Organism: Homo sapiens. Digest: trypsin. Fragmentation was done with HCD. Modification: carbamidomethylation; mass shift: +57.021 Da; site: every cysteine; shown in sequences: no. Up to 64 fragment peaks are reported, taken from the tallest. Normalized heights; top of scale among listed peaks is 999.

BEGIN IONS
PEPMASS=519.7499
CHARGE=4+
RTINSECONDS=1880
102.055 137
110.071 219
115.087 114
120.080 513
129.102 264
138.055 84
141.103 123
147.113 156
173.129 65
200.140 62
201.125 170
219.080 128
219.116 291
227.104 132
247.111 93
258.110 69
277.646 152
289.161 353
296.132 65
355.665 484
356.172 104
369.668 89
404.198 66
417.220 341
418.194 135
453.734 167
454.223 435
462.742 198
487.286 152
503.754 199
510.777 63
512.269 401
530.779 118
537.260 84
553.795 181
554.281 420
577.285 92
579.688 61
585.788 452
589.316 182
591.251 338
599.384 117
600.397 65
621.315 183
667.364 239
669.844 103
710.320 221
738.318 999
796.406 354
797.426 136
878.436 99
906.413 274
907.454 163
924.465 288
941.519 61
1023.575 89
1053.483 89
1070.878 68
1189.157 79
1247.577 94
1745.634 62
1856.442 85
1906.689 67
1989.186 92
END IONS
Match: DGFRDFPAM[Oxidation]VQELHQGGR 99%
Mods: oxidation on M9 | Calculated monoisotopic mass: 2074.9643 Da | Error: +3.0 ppm | Intensity explained: 67% | Bonds covered: 11 of 17 | From protein: Lysosomal alpha-glucosidase (GAA, P10253) | Position in protein: 419-436 | Observed mass: 2074.970 Da
Fragment annotation:
- 289.161: y3
- 417.220: y4
- 554.281: y5
- 277.646: y5(2+)
- 667.364: y6
- 796.406: y7
- 924.465: y8
- 462.742: y8(2+)
- 512.269: y9(2+)
- 585.788: y10(2+)
- 621.315: y11(2+)
- 669.844: y12(2+)
- 591.251: b5
- 296.132: b5(2+)
- 738.318: b6
- 369.668: b6(2+)
- 418.194: b7(2+)
- 906.413: b8
- 537.260: y5-NH3
- 907.454: y8-NH3
- 453.734: y8-H2O(2+)
- 454.223: y8-NH3(2+)
- 503.754: y9-NH3(2+)
- 577.285: y10-NH3(2+)
- 219.080: int(AM[Oxidation])
- 219.116: int(M[Oxidation]V-CO)
- 247.111: int(M[Oxidation]V)
- 258.110: int(QE)
- 102.055: immonium E
- 110.071: immonium H
- 120.080: immonium F